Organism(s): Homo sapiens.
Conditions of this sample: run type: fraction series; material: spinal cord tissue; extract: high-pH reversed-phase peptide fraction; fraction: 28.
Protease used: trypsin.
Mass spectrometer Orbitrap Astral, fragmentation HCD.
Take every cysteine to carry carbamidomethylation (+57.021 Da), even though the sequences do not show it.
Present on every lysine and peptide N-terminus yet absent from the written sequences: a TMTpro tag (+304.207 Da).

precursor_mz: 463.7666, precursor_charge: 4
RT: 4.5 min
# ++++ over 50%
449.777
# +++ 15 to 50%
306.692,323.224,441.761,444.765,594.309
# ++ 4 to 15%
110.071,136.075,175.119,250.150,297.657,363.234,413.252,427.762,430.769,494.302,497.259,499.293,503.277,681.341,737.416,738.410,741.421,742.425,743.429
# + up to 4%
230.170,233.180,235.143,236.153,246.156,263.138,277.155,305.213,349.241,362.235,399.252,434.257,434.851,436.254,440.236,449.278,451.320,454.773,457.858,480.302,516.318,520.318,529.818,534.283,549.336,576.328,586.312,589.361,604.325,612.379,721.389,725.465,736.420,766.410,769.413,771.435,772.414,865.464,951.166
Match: GHLLYVALSPGQHR (confidence 99%)
Formula: C78[13C]7H135N23[15N]2O21 | Error: -3.6 ppm | Cleavages seen: 12 of 13 | Species: Homo sapiens
What each peak is: 110.071 (immonium H) | 136.075 (immonium Y) | 175.119 (y1) | 250.150 (b2++) | 297.657 (y5++) | 305.213 (tag ion) | 306.692 (b3++) | 362.235 (b1) | 363.234 (b4++) | 440.236 (y3) | 444.765 (b5++) | 494.302 (b6++) | 497.259 (y4) | 499.293 (b2) | 529.818 (b7++) | 594.309 (y5) | 612.379 (b3) | 681.341 (y6) | 725.465 (b4) | 865.464 (y8)